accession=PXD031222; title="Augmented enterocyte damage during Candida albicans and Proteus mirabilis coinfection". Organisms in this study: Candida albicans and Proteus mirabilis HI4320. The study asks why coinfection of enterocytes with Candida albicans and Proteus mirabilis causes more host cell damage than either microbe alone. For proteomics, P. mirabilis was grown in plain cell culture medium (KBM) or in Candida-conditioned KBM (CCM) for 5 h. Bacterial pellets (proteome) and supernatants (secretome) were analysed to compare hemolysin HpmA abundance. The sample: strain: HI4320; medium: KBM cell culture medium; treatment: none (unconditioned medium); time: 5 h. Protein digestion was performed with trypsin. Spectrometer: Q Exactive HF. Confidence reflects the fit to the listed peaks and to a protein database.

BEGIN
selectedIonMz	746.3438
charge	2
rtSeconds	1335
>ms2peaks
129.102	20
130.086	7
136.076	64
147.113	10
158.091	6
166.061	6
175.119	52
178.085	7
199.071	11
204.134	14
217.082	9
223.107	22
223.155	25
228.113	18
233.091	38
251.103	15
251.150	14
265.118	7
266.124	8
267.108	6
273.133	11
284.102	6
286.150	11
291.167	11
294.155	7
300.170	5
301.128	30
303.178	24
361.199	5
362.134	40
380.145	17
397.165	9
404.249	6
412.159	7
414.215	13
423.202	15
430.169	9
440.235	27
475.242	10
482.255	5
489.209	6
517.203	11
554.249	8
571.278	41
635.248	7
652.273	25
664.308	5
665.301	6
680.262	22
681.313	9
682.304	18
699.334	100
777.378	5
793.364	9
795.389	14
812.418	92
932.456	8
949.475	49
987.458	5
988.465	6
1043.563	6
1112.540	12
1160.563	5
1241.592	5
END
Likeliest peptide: YSEYHIQMHQR 99%
Monoisotopic mass: 1490.6725 Da; Bond coverage: 9 of 10; From protein: Xaa-Pro dipeptidase (pepQ, B4EWE3); Residues: 295-305; Order not fixed by the main ion series: Y1-S2
Ions assigned: [(136.076, "imm Y"), (158.091, "y1-NH3"), (175.119, "y1"), (199.071, "SE-H2O internal"), (217.082, "SE internal"), (223.107, "a2"), (223.155, "HI-CO internal"), (233.091, "b2-H2O"), (251.103, "b2"), (251.150, "HI internal"), (266.124, "HQ internal"), (273.133, "YH-CO internal"), (286.150, "y2-NH3"), (301.128, "YH internal"), (303.178, "y2"), (362.134, "b3-H2O"), (380.145, "b3"), (397.165, "QMH internal"), (412.159, "EYH-H2O internal"), (414.215, "YHI internal"), (430.169, "EYH internal"), (440.235, "y3"), (475.242, "y7(2+)"), (517.203, "SEYH internal"), (554.249, "y4-NH3"), (571.278, "y4"), (652.273, "a5"), (680.262, "b5"), (682.304, "y5-NH3"), (699.334, "y5"), (795.389, "y6-NH3"), (812.418, "y6"), (932.456, "y7-NH3"), (949.475, "y7"), (1112.540, "y8"), (1241.592, "y9")]
Likely interfering peptide: GVHEGHVAAEVISGK/2 at m/z 745.39, with y1 147.113, y2 204.134, y3 291.167, b3 294.155, y4 404.249, b10 987.458